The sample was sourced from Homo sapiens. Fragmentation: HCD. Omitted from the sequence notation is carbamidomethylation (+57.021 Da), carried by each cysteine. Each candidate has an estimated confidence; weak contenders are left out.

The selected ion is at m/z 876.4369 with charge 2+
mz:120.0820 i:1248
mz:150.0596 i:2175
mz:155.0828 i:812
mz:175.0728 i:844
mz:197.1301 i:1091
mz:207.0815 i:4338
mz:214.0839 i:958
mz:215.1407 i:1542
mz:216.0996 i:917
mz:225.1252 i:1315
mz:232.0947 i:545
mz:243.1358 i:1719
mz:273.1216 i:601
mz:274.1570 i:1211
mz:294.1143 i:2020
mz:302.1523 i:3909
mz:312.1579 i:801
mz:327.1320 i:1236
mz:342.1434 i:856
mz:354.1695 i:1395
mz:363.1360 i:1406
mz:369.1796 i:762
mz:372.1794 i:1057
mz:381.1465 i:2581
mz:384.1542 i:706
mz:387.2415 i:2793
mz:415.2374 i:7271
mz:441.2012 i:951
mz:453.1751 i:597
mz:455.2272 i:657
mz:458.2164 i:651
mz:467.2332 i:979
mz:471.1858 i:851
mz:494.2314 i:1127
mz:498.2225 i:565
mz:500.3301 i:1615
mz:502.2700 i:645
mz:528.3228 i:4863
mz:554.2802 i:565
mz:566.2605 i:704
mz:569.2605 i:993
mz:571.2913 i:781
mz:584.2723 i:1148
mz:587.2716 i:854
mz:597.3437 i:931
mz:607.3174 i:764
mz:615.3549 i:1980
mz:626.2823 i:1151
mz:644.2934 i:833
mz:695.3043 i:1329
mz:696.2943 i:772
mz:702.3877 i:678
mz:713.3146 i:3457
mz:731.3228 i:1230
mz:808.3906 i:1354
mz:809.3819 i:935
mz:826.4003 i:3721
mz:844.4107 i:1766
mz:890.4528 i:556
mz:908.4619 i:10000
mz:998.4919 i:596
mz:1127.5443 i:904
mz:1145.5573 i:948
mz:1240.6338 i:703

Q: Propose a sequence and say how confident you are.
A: EIESQGSIPGFLISSGM (0.99)

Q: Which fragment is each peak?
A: y1 at 150.0596 | y2 at 207.0815 | y3 at 294.1143 | y4 at 381.1465 | y5 at 494.2314 | y6 at 607.3174 | y9 at 908.4619 | b2 at 243.1358 | b3 at 372.1794 | b5 at 587.2716 | b6 at 644.2934 | b7 at 731.3228 | b8 at 844.4107 | b10 at 998.4919 | b11 at 1145.5573 | y4-H2O at 363.1360 | y9-H2O at 890.4528 | b2-H2O at 225.1252 | b3-H2O at 354.1695 | b4-H2O at 441.2012 | b5-H2O at 569.2605 | b6-H2O at 626.2823 | b7-H2O at 713.3146 | b8-H2O at 826.4003 | b11-H2O at 1127.5443 | b12-H2O at 1240.6338 | a2 at 215.1407 | PG internal at 155.0828 | SS internal at 175.0728 | SSG-H2O internal at 214.0839 | SQ internal at 216.0996 | SSG internal at 232.0947 | SQG internal at 273.1216 | PGF internal at 302.1523 | IPGF internal at 415.2374 | PGFLI internal at 528.3228 | PGFLIS internal at 615.3549 | F immonium at 120.0820